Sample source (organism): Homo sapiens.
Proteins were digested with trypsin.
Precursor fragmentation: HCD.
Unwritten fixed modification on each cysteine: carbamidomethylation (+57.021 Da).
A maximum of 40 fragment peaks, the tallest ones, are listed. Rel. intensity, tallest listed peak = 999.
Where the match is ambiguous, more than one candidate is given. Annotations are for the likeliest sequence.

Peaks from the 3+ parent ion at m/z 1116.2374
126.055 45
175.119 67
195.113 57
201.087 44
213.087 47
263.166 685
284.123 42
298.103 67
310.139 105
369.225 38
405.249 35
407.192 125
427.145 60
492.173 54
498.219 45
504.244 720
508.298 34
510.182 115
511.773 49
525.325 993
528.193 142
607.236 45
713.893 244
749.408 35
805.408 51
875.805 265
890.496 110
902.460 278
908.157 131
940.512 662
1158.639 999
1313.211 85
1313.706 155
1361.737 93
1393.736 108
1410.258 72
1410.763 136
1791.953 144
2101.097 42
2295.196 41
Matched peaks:
y1: 175.119
internal PP: 195.113
internal AE: 201.087
internal PD: 213.087
y4^2+: 263.166
b3: 298.103
internal PPD: 310.139
internal PPPL: 405.249
internal PPPD: 407.192
b4: 427.145
internal PSTPD: 498.219
internal PPPPD: 504.244
y4-NH3: 508.298
b5-H2O: 510.182
y9^2+: 511.773
y4: 525.325
b5: 528.193
b6-H2O: 607.236
y13^2+: 713.893
y14^2+: 749.408
y22^2+: 1158.639
y25^2+: 1313.211
y25^2+ M+1: 1313.706
y26^2+: 1361.737
y27^2+: 1410.258
y27^2+ M+1: 1410.763
Call: (pyro)-QDAETPPPPDPPAPETLLAPPPLPSTPDPPRR (probable)
Molecular formula: C151H232N38O48; Theoretical neutral mass: 3345.6881 Da; Share of listed intensity explained: 72%; Bonds covered: 11 of 31; Protein match: Proline and serine-rich protein 2 (PROSER2, Q86WR7); Position in protein: 142-173; Protein's organism: Homo sapiens; Neutral mass: 3345.690 Da; Residues whose order the peaks leave open: Q1-A3, P8-D10, P11-L18, P20-L23, P24-D28, P29-R31